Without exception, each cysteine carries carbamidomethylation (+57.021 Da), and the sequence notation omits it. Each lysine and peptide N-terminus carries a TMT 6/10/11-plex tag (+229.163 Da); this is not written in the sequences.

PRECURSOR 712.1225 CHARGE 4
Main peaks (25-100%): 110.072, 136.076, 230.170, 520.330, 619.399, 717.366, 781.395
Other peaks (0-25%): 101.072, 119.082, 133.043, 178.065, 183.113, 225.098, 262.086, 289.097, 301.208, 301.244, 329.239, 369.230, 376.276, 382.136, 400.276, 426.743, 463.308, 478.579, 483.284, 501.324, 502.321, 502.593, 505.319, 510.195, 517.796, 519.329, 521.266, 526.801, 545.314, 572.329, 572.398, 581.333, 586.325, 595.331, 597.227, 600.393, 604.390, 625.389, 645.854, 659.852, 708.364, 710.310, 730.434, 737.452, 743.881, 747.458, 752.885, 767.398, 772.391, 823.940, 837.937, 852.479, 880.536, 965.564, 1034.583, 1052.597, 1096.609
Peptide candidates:
1) GLTVHDLSHEDAGLYTCQVGSK - high
Modified residues: only the fixed ones | Chemical formula: C117[13C]8H199N31[15N]2O40S | Calculated mass: 2844.4482 Da | Error: +4.5 ppm | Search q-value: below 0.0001 | Source protein: Obscurin (Obscn, A2AAJ9) | Organism: Mus musculus | Observed mass: 2844.461 Da | Stretches of unproven order: G1-L2, Y15-C17
Fragment annotation: y1 +K at 376.276 | y2 +S at 463.308 | y3 +G at 520.330 | y4 +V at 619.399 | y5 +Q at 747.458 | b2 +GL at 400.276 | b3 +T at 501.324 | b4 +V at 600.393 | b5 +H at 737.452 | b5^2 at 369.230 | b6 +D at 852.479 | b6^2 at 426.743 | b7 +L at 965.564 | b7^2 at 483.284 | b8 +S at 1052.597 | b8^2 at 526.801 | b9^2 +H at 595.331 | b10^2 +E at 659.852 | b11^2 +D at 717.366 | b11^3 at 478.579 | b12^2 +A at 752.885 | b13^2 +G at 781.395 | b13^3 at 521.266 | b14^2 +L at 837.937 | y3-H2O at 502.321 | y5-NH3 at 730.434 | b8-H2O at 1034.583 | b8-H2O^2 at 517.796 | b9-H2O^2 at 586.325 | b11-H2O^2 at 708.364 | b12-H2O^2 at 743.881 | b13-H2O^2 at 772.391 | a4 at 572.398 | internal SH at 225.098 | internal TC at 262.086 | internal CQ at 289.097 | internal HED at 382.136 | imm(Q) at 101.072 | imm(H) at 110.072 | imm(C(cam)) at 133.043 | imm(Y) at 136.076 | tag ion at 230.170

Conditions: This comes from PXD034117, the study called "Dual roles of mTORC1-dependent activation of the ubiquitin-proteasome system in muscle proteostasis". Organism of origin: Mus musculus. Experimental condition: material: skeletal muscle. Protease: trypsin. Instrument: Q Exactive HF.